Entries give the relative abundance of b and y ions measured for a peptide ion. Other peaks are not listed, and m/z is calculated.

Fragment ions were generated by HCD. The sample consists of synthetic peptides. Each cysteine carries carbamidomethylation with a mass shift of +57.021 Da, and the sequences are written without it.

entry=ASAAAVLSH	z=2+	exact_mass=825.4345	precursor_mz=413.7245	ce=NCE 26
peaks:
mz:156.077 i:35 label:y1
mz:159.076 i:52 label:b2
mz:230.114 i:26 label:b3
mz:243.109 i:43 label:y2
mz:263.653 i:4 label:y5++
mz:299.171 i:8 label:y6++
mz:301.151 i:23 label:b4
mz:334.690 i:12 label:y7++
mz:356.193 i:39 label:y3
mz:372.188 i:8 label:b5
mz:378.206 i:9 label:y8++
mz:455.261 i:46 label:y4
mz:471.256 i:2 label:b6
mz:526.298 i:100 label:y5
mz:597.336 i:89 label:y6
mz:668.373 i:79 label:y7
mz:755.405 i:15 label:y8

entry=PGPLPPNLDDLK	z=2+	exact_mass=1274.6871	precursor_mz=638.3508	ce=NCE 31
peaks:
mz:147.113 i:16 label:y1
mz:155.081 i:26 label:b2
mz:252.134 i:28 label:b3
mz:260.197 i:20 label:y2
mz:365.218 i:30 label:b4
mz:375.224 i:2 label:y3
mz:456.245 i:30 label:y8++
mz:462.271 i:6 label:b5
mz:603.335 i:3 label:y5
mz:814.430 i:14 label:y7
mz:911.483 i:100 label:y8
mz:1016.505 i:6 label:b10
mz:1024.567 i:2 label:y9
mz:1178.642 i:8 label:y11

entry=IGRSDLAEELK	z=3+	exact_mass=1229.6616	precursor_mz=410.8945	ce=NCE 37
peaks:
mz:147.113 i:63 label:y1
mz:171.113 i:2 label:b2
mz:260.197 i:44 label:y2
mz:265.140 i:9 label:b5++
mz:327.214 i:5 label:b3
mz:389.239 i:7 label:y3
mz:414.246 i:2 label:b4
mz:518.282 i:12 label:y4
mz:529.273 i:100 label:b5
mz:559.296 i:12 label:y10++
mz:589.319 i:15 label:y5
mz:642.357 i:16 label:b6
mz:713.394 i:5 label:b7
mz:842.437 i:4 label:b8
mz:904.462 i:1 label:y8
mz:971.479 i:4 label:b9

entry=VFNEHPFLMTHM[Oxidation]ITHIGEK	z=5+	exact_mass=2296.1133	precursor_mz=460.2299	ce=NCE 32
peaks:
mz:147.113 i:81 label:y1
mz:247.144 i:9 label:b2
mz:276.155 i:20 label:y2
mz:292.164 i:6 label:y5++
mz:333.177 i:100 label:y3
mz:361.187 i:7 label:y9+++
mz:361.187 i:7 label:b3
mz:394.869 i:5 label:y10+++
mz:446.261 i:64 label:y4
mz:472.747 i:6 label:y8++
mz:541.277 i:49 label:y9++
mz:557.618 i:25 label:y14+++
mz:583.320 i:41 label:y5
mz:591.800 i:32 label:y10++
mz:603.304 i:18 label:y15+++
mz:657.321 i:37 label:y11++
mz:684.367 i:53 label:y6
mz:713.863 i:31 label:y12++
mz:787.397 i:28 label:y13++
mz:797.452 i:44 label:y7
mz:835.923 i:70 label:y14++
mz:944.487 i:31 label:y8
mz:1081.546 i:5 label:y9

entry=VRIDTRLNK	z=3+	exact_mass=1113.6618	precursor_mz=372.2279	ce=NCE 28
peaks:
mz:147.113 i:15 label:y1
mz:256.177 i:10 label:b2
mz:261.156 i:3 label:y2
mz:265.674 i:1 label:y4++
mz:316.198 i:95 label:y5++
mz:369.261 i:3 label:b3
mz:371.222 i:14 label:b6++
mz:374.240 i:3 label:y3
mz:427.764 i:3 label:b7++
mz:430.253 i:1 label:y7++
mz:484.288 i:100 label:b4
mz:484.785 i:22 label:b8++
mz:508.304 i:1 label:y8++
mz:530.341 i:1 label:y4
mz:585.336 i:2 label:b5
mz:631.389 i:1 label:y5
mz:746.416 i:1 label:y6

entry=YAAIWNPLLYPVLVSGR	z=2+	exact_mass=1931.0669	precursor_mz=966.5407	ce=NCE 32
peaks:
mz:175.119 i:4 label:y1
mz:232.140 i:2 label:y2
mz:235.108 i:39 label:b2
mz:306.145 i:52 label:b3
mz:319.172 i:7 label:y3
mz:418.241 i:5 label:y4
mz:419.229 i:7 label:b4
mz:531.325 i:3 label:y5
mz:605.308 i:4 label:b5
mz:630.393 i:1 label:y6
mz:719.351 i:4 label:b6
mz:727.446 i:36 label:y7
mz:816.404 i:2 label:b7
mz:890.509 i:29 label:y8
mz:929.488 i:1 label:b8
mz:1003.594 i:17 label:y9
mz:1116.678 i:7 label:y10
mz:1213.730 i:100 label:y11
mz:1327.773 i:30 label:y12
mz:1513.853 i:24 label:y13
mz:1514.841 i:16 label:b13
mz:1626.937 i:1 label:y14

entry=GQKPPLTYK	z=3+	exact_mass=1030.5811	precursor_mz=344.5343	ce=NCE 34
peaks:
mz:147.113 i:100 label:y1
mz:186.087 i:15 label:b2
mz:254.648 i:5 label:b5++
mz:310.176 i:44 label:y2
mz:311.184 i:13 label:y5++
mz:314.182 i:12 label:b3
mz:359.710 i:14 label:y6++
mz:411.224 i:100 label:y3
mz:411.235 i:100 label:b4
mz:524.308 i:11 label:y4
mz:621.361 i:32 label:y5
mz:621.372 i:32 label:b6
mz:718.413 i:34 label:y6

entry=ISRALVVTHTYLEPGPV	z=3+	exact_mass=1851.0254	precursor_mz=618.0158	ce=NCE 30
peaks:
mz:118.086 i:2 label:y1
mz:201.123 i:1 label:b2
mz:215.139 i:100 label:y2
mz:272.160 i:15 label:y3
mz:357.224 i:1 label:b3
mz:369.213 i:44 label:y4
mz:428.262 i:1 label:b4
mz:489.298 i:8 label:b9++
mz:539.822 i:35 label:b10++
mz:541.346 i:1 label:b5
mz:621.354 i:34 label:b11++
mz:640.414 i:5 label:b6
mz:677.896 i:40 label:b12++
mz:739.482 i:8 label:b7
mz:742.417 i:90 label:b13++
mz:790.943 i:8 label:b14++
mz:819.454 i:41 label:b15++
mz:840.530 i:6 label:b8
mz:977.589 i:5 label:b9
mz:1078.637 i:3 label:b10
mz:1241.700 i:2 label:b11
mz:1354.784 i:1 label:b12

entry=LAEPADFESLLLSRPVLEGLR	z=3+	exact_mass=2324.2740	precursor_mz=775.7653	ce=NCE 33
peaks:
mz:175.119 i:19 label:y1
mz:185.128 i:100 label:b2
mz:314.171 i:25 label:b3
mz:345.224 i:12 label:y3
mz:570.348 i:11 label:y10++
mz:626.890 i:8 label:y11++
mz:726.948 i:33 label:y13++
mz:783.472 i:11 label:y7
mz:791.470 i:31 label:y14++
mz:865.004 i:33 label:y15++
mz:922.517 i:36 label:y16++
mz:958.036 i:32 label:y17++
mz:1006.562 i:98 label:y18++
mz:1071.084 i:10 label:y19++

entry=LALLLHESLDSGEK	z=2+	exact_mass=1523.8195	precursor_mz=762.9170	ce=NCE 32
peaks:
mz:147.113 i:36 label:y1
mz:185.128 i:46 label:b2
mz:276.155 i:7 label:y2
mz:298.213 i:95 label:b3
mz:333.177 i:12 label:y3
mz:411.297 i:46 label:b4
mz:420.209 i:50 label:y4
mz:501.230 i:37 label:y9++
mz:524.381 i:12 label:b5
mz:535.236 i:10 label:y5
mz:553.316 i:10 label:b10++
mz:557.772 i:23 label:y10++
mz:614.314 i:27 label:y11++
mz:648.320 i:14 label:y6
mz:661.440 i:9 label:b6
mz:670.856 i:33 label:y12++
mz:735.352 i:42 label:y7
mz:790.482 i:9 label:b7
mz:864.395 i:51 label:y8
mz:1001.453 i:100 label:y9
mz:1105.625 i:18 label:b10
mz:1114.537 i:47 label:y10
mz:1227.622 i:26 label:y11

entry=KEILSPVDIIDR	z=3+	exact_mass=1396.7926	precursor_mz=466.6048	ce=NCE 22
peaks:
mz:175.119 i:4 label:y1
mz:202.119 i:1 label:y3++
mz:258.145 i:1 label:b2
mz:258.661 i:7 label:y4++
mz:286.176 i:2 label:b5++
mz:290.146 i:10 label:y2
mz:316.174 i:4 label:y5++
mz:334.703 i:22 label:b6++
mz:371.229 i:3 label:b3
mz:384.237 i:3 label:b7++
mz:403.230 i:43 label:y3
mz:414.235 i:25 label:y7++
mz:441.750 i:4 label:b8++
mz:457.751 i:4 label:y8++
mz:484.313 i:10 label:b4
mz:498.292 i:1 label:b9++
mz:516.314 i:20 label:y4
mz:571.345 i:49 label:b5
mz:631.341 i:100 label:y5
mz:668.398 i:8 label:b6
mz:730.409 i:7 label:y6
mz:767.466 i:8 label:b7
mz:827.462 i:2 label:y7
mz:882.493 i:19 label:b8
mz:914.494 i:1 label:y8
mz:995.577 i:2 label:b9

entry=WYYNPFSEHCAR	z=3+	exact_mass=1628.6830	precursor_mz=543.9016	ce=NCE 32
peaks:
mz:175.119 i:9 label:y1
mz:246.156 i:6 label:y2
mz:272.126 i:5 label:y4++
mz:350.150 i:8 label:b2
mz:380.164 i:10 label:y6++
mz:406.187 i:16 label:y3
mz:453.698 i:12 label:y7++
mz:502.224 i:100 label:y8++
mz:543.246 i:34 label:y4
mz:559.246 i:26 label:y9++
mz:640.777 i:15 label:y10++
mz:672.288 i:13 label:y5
mz:722.309 i:10 label:y11++
mz:759.320 i:65 label:y6
mz:906.389 i:20 label:y7
mz:1003.441 i:61 label:y8
mz:1117.484 i:12 label:y9

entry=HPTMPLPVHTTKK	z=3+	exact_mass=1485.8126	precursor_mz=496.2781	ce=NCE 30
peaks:
mz:147.113 i:64 label:y1
mz:235.119 i:71 label:b2
mz:405.745 i:45 label:y7++
mz:467.207 i:89 label:b4
mz:477.303 i:11 label:y4
mz:510.814 i:26 label:y9++
mz:614.362 i:55 label:y5
mz:670.861 i:14 label:b12++
mz:675.384 i:40 label:y12++
mz:677.344 i:46 label:b6
mz:810.483 i:100 label:y7
mz:1020.620 i:33 label:y9